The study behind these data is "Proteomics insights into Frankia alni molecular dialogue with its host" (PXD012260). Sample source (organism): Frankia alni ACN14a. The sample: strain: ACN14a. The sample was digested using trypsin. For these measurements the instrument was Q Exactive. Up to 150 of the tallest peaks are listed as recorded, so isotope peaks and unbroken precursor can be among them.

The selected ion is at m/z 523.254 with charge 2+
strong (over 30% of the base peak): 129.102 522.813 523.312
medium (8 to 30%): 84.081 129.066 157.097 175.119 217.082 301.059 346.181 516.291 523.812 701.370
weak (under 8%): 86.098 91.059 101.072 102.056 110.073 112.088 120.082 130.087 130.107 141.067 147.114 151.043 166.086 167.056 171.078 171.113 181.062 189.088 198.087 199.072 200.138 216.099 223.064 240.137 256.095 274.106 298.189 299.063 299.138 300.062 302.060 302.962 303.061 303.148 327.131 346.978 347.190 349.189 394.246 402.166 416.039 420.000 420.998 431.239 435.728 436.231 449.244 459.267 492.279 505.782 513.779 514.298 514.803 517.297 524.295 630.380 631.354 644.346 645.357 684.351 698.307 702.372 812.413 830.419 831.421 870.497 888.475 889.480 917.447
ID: GASEGQGLGNR
Est. probability: 0.99
Lower-ranked matches: none
PTMs: none
Monoisotopic mass: 1044.4948 Da
Backbone bonds with an ion: 8 of 10
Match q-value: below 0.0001
From protein: Ribosome-binding ATPase YchF (ychF, Q0RCR2)
Peak identities: 175.119: y1 +R | 346.181: y3 +GN | 459.267: y4 +L | 516.291: y5 +G | 644.346: y6 +Q | 701.370: y7 +G | 830.419: y8 +E | 917.447: y9 +S | 129.066: b2 +GA | 216.099: b3 +S | 402.166: b5 +EG | 684.351: y7-17 | 812.413: y8-18 | 198.087: b3-18 | 327.131: b4-18 | 101.072: a2 | 171.113: GL internal | 189.088: SE-28 internal | 199.072: SE-18 internal | 217.082: SE internal | 256.095: SEG-18 internal | 274.106: SEG internal | 86.098: Imm-L/I | 102.056: Imm-E | 112.088: Imm-R-17 | 517.297: y5+i | 702.372: y7+i | 831.421: y8+i